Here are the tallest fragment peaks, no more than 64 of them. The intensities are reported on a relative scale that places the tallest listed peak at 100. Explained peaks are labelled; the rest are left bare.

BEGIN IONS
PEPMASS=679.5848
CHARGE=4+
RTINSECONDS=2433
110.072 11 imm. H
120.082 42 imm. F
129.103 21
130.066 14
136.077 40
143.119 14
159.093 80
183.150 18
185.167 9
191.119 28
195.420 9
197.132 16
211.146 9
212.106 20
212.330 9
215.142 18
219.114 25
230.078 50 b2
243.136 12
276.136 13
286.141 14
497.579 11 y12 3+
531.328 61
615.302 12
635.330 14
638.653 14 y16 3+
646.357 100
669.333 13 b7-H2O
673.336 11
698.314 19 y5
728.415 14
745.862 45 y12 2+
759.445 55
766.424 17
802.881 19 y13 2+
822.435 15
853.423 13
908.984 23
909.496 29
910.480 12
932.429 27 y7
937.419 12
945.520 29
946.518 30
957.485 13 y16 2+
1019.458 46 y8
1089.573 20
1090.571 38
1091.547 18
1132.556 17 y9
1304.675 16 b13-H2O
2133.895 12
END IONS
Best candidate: DNVGISTDPIVNPNFISPHNFMMR (90%)
Formula: C119H183N33O36S2; Monoisotopic mass: 2714.2945 Da; Explained intensity: 28%; Bonds covered: 8 of 23; Source protein: Adenylyl-sulfate reductase subunit alpha (aprA, A0A4P6HRV0); Observed mass: 2714.310 Da
Apparently also in the isolation window: AFGVEVKGDSVWLDGVLSR [z=3] - 219.114 -> b2; 276.136 -> b3; 531.328 -> y5; 646.357 -> y6; 759.445 -> y7; 945.520 -> y8

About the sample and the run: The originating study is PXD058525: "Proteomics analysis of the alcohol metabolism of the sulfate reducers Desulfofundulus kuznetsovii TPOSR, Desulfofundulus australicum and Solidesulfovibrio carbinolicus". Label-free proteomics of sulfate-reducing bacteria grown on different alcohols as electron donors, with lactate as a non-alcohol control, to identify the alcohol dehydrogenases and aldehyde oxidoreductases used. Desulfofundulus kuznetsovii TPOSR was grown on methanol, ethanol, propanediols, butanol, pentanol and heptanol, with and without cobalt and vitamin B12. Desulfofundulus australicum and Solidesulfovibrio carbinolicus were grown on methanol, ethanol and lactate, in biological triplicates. Experimental condition: material: cells; genotype: wild type; treatment: electron donor: methanol; dose: 20 mM; medium: sulfate basal medium with cobalt and vitamin B12; time: mid-exponential phase. The protease here was trypsin. Measured on Orbitrap Exploris 480 (HCD).